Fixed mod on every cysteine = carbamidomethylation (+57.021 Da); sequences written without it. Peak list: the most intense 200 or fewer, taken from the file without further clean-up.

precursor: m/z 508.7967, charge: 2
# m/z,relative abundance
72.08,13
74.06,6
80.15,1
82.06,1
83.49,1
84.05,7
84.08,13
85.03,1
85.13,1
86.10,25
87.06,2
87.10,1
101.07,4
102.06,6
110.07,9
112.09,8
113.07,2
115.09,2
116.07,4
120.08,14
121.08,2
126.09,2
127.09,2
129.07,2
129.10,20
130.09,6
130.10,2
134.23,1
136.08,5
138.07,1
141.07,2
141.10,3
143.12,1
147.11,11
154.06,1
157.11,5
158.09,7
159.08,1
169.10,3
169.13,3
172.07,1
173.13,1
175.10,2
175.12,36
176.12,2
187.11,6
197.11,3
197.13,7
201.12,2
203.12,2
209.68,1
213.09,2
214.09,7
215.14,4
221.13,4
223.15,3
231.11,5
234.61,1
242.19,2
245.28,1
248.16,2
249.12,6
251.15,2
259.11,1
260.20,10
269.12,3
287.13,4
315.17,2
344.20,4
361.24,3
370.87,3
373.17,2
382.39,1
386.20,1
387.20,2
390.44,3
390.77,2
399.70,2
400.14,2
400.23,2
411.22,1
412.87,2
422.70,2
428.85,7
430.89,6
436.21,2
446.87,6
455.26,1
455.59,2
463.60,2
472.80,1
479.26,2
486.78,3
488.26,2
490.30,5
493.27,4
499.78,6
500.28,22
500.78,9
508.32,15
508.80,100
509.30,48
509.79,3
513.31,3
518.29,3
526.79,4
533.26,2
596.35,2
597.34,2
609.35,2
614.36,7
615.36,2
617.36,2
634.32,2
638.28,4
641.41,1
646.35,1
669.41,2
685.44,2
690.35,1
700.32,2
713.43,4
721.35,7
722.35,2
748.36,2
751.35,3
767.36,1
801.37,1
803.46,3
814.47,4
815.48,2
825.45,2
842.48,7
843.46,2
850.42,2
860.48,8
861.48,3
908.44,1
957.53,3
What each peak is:
175.12,y1
617.36,y5
803.46,y7
860.48,y8
400.23,b4
513.31,b5
614.36,b6
713.43,b7
842.48,b8
157.11,y1-H2O
158.09,y1-NH3
287.13,y2-NH3
386.20,y3-NH3
843.46,y8-NH3
197.11,b2-NH3
248.16,b5-H2O 2+
596.35,b6-H2O
597.34,b6-NH3
825.45,b8-NH3
685.44,a7
814.47,a8
499.78,p-H2O 2+
500.28,p-NH3 2+
508.80,p 2+
72.08,immonium V
74.06,immonium T
84.05,immonium E-H2O
86.10,immonium L/I
102.06,immonium E
112.09,immonium R-NH3
87.10,immonium L/I 13C
176.12,y1 13C
500.78,p-NH3 2+ 13C
509.30,p 2+ 13C
615.36,b6 13C
815.48,a8 13C
861.48,y8 13C
Best match: RGSVITVER
Match probability: 0.99
Modifications: none
Theoretical neutral mass: 1015.5774 Da
Precursor error: +1.4 ppm
Explained intensity: 52%
Cleavages seen: 7 of 8
Protein's organism: Saccharomyces cerevisiae
Neutral mass: 1015.579 Da
Order not fixed by the main ion series: S3-V4

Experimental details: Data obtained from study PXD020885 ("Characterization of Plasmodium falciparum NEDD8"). The sample comes from Saccharomyces cerevisiae. Recorded for this sample: strain: BY4741; material: anti-HA immunoprecipitate of cell lysate; genotype: rub1 deletion expressing HA-tagged P. falciparum NEDD8; treatment: anti-HA immunoprecipitation; medium: YPD; extract: in-gel tryptic digest. Proteolysis: trypsin. Fragment spectra were generated by HCD and measured on Q Exactive HF.